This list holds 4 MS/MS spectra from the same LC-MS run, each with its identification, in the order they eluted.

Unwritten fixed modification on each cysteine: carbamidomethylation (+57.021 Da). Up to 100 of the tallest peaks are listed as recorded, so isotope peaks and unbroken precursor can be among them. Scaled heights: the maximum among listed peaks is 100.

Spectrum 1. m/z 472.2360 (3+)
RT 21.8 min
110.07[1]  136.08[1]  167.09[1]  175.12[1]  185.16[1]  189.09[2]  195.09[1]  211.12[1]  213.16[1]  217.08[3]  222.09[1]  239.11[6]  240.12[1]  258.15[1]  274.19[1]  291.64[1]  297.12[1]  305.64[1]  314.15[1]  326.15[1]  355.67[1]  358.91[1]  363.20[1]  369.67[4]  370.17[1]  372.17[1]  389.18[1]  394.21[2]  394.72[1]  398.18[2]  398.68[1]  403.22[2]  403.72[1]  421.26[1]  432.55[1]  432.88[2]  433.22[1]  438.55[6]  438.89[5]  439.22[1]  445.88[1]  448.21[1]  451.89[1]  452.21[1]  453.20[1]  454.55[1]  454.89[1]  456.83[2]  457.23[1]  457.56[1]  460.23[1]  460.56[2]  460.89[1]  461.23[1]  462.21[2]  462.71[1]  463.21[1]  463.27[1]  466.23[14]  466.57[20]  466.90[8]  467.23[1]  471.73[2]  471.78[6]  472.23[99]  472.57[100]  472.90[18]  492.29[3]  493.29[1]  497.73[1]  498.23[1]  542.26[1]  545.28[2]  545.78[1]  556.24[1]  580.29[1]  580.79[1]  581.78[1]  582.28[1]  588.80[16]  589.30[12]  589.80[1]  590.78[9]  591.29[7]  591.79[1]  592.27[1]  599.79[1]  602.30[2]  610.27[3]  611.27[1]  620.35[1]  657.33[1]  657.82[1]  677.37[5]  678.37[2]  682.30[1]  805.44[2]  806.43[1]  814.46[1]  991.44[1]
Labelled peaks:
| m/z | ion |
|---|---|
| 175.12 | y1 +R |
| 274.19 | y2 +V |
| 421.26 | y3 +F |
| 492.29 | y4 +A |
| 620.35 | y5 +Q |
| 677.37 | y6 +G |
| 805.44 | y7 +Q |
| 403.22 | y7^2 |
| 545.28 | y9^2 +FH |
| 588.80 | y10^2 +S |
| 657.33 | y11^2 +H |
| 438.55 | y11^3 |
| 239.11 | b2 +TH |
| 326.15 | b3 +S |
| 610.27 | b5 +FH |
| 305.64 | b5^2 |
| 369.67 | b6^2 +Q |
| 398.18 | b7^2 +G |
| 462.21 | b8^2 +Q |
| 497.73 | b9^2 +A |
| 580.29 | y10-17^2 |
| 592.27 | b5-18 |
| 453.20 | b8-18^2 |
| 211.12 | a2 |
| 582.28 | a5 |
| 466.23 | parent-18^3 |
| 466.57 | parent-17^3 |
| 472.23 | parent^3 |
| 372.17 | internal HSF |
| 110.07 | H immonium |
| 240.12 | b2 13C |
| 370.17 | b6^2 13C |
| 398.68 | b7^2 13C |
| 403.72 | y7^2 13C |
| 438.89 | y11^3 13C |
| 439.22 | y11^3 13C2 |
| 462.71 | b8^2 13C |
| 463.21 | b8^2 13C2 |
| 466.90 | parent-17^3 13C |
| 467.23 | parent-17^3 13C2 |
| 472.57 | parent^3 13C |
| 472.90 | parent^3 13C2 |
| 493.29 | y4 13C |
| 498.23 | b9^2 13C |
| 545.78 | y9^2 13C |
| 580.79 | y10-17^2 13C |
| 589.30 | y10^2 13C |
| 589.80 | y10^2 13C2 |
| 611.27 | b5 13C |
| 678.37 | y6 13C |
| 806.43 | y7 13C |
ID: THSFHQGQAFVR
Certainty: 99%
Monoisotopic mass: 1413.6902 Da

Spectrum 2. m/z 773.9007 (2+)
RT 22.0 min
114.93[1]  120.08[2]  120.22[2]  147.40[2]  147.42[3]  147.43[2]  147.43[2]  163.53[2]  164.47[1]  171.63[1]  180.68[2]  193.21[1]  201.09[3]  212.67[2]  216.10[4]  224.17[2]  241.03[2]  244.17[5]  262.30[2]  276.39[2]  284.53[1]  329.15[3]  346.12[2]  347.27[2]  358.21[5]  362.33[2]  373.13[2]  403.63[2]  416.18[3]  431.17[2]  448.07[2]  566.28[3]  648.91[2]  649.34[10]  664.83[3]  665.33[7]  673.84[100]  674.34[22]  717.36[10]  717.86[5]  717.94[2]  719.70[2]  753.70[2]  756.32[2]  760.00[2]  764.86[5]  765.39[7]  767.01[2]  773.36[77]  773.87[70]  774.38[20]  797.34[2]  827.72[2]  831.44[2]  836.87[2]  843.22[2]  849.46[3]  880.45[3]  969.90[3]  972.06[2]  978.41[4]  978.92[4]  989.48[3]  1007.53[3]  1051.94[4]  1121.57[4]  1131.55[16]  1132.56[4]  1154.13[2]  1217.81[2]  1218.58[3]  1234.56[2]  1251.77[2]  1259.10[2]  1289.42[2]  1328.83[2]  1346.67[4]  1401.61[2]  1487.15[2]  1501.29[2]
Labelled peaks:
| m/z | ion |
|---|---|
| 358.21 | y3 +PNK |
| 649.34 | y6 +PGH |
| 849.46 | y8 +SL |
| 1007.53 | y10 +SA |
| 1121.57 | y11 +N |
| 1346.67 | y14 +PGA |
| 673.84 | y14^2 |
| 717.36 | y15^2 +S |
| 831.44 | y8-18 |
| 664.83 | y14-18^2 |
| 665.33 | y14-17^2 |
| 880.45 | b10-18 |
| 765.39 | parent-17^2 |
| 674.34 | y14^2 13C |
| 717.86 | y15^2 13C |
ID: ISPGANSASLPGHPNK
Certainty: 90%
Monoisotopic mass: 1545.7900 Da

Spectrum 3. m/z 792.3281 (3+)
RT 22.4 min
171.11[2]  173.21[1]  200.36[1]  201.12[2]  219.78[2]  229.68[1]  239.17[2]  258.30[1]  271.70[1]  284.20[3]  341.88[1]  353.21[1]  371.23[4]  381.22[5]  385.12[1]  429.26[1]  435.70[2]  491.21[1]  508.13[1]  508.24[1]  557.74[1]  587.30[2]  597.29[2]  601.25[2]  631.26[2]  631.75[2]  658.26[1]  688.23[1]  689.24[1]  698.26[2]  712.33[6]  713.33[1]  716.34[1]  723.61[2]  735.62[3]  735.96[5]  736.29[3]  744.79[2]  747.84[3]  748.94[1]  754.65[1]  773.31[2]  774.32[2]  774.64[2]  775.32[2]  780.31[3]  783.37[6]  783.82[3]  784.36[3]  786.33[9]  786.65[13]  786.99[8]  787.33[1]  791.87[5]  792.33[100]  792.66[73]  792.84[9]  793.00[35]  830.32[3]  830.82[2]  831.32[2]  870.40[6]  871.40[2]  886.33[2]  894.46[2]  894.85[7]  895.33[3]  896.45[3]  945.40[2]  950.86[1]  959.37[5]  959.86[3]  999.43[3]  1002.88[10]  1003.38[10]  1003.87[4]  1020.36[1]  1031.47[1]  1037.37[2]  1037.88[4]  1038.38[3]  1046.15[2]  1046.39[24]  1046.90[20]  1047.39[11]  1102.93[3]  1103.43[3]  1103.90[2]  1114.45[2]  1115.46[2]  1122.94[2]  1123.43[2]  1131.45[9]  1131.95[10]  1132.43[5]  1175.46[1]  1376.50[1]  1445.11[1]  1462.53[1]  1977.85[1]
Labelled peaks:
| m/z | ion |
|---|---|
| 381.22 | y3 +PHK |
| 597.29 | y5 +SE |
| 712.33 | y6 +D |
| 783.37 | y7 +A |
| 870.40 | y8 +S |
| 435.70 | y8^2 |
| 999.43 | y9 +E |
| 1114.45 | y10 +D |
| 557.74 | y10^2 |
| 601.25 | y11^2 +S |
| 658.26 | y12^2 +N |
| 773.31 | y14^2 +DD |
| 830.32 | y15^2 +N |
| 894.85 | y16^2 +E |
| 959.37 | y17^2 +E |
| 1002.88 | y18^2 +S |
| 1046.39 | y19^2 +S |
| 1102.93 | y20^2 +I |
| 735.62 | y20^3 |
| 1131.45 | y21^2 +G |
| 171.11 | b2 +IG |
| 284.20 | b3 +I |
| 371.23 | b4 +S |
| 587.30 | b6 +SE |
| 716.34 | b7 +E |
| 945.40 | b9 +ND |
| 491.21 | y9-18^2 |
| 886.33 | y16-17^2 |
| 950.86 | y17-17^2 |
| 1037.37 | y19-18^2 |
| 1037.88 | y19-17^2 |
| 1122.94 | y21-17^2 |
| 353.21 | b4-18 |
| 786.33 | parent-18^3 |
| 792.33 | parent^3 |
| 201.12 | internal IS |
| 713.33 | y6 13C |
| 735.96 | y20^3 13C |
| 736.29 | y20^3 13C2 |
| 786.65 | parent-18^3 13C |
| 786.99 | parent-18^3 13C2 |
| 787.33 | parent-18^3 13C3 |
| 792.66 | parent^3 13C |
| 793.00 | parent^3 13C2 |
| 830.82 | y15^2 13C |
| 831.32 | y15^2 13C2 |
| 871.40 | y8 13C |
| 1003.38 | y18^2 13C |
| 1003.87 | y18^2 13C2 |
| 1038.38 | y19-17^2 13C |
| 1046.90 | y19^2 13C |
| 1047.39 | y19^2 13C2 |
| 1103.43 | y20^2 13C |
| 1123.43 | y21-17^2 13C |
| 1131.95 | y21^2 13C |
ID: IGISSEENDDNSDESADSEPHK
Certainty: 99%
Monoisotopic mass: 2373.9681 Da

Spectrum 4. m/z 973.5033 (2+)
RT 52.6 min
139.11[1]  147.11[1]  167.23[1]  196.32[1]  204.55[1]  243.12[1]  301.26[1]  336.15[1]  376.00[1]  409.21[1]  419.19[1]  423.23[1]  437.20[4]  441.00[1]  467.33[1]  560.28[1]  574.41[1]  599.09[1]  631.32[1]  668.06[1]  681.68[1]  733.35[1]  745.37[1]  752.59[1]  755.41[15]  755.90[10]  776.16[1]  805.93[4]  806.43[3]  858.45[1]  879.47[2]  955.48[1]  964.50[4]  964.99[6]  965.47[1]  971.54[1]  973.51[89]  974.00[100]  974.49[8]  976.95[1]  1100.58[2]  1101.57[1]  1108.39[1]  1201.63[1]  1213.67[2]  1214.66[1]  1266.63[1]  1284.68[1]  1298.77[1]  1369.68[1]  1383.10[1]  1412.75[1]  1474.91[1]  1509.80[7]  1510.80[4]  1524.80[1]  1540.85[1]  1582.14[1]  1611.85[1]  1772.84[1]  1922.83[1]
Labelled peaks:
| m/z | ion |
|---|---|
| 147.11 | y1 +K |
| 423.23 | y3 +FE |
| 560.28 | y4 +H |
| 631.32 | y5 +A |
| 745.37 | y6 +N |
| 858.45 | y7 +L |
| 971.54 | y8 +I |
| 1100.58 | y9 +E |
| 1213.67 | y10 +L |
| 1284.68 | y11 +A |
| 1412.75 | y12 +Q |
| 1509.80 | y13 +P |
| 755.41 | y13^2 |
| 805.93 | y14^2 +T |
| 879.47 | y15^2 +F |
| 336.15 | b3 +TSF |
| 437.20 | b4 +T |
| 733.35 | b7 +PQA |
| 1201.63 | b11 |
| 419.19 | b4-18 |
| 1369.68 | b13-17 |
| 409.21 | a4 |
| 964.50 | parent-18^2 |
| 964.99 | parent-17^2 |
| 973.51 | parent^2 |
| 755.90 | y13^2 13C |
| 806.43 | y14^2 13C |
| 974.00 | parent^2 13C |
| 974.49 | parent^2 13C2 |
| 1510.80 | y13 13C |
ID: TSFTPQALEILNAHFEK
Certainty: 99%
Monoisotopic mass: 1944.9945 Da

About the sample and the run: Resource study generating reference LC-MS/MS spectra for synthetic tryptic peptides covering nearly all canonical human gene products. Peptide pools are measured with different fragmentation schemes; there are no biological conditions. Sample conditions: run type: standard. Dissociation method: HCD. Sample: chemically synthesised peptides.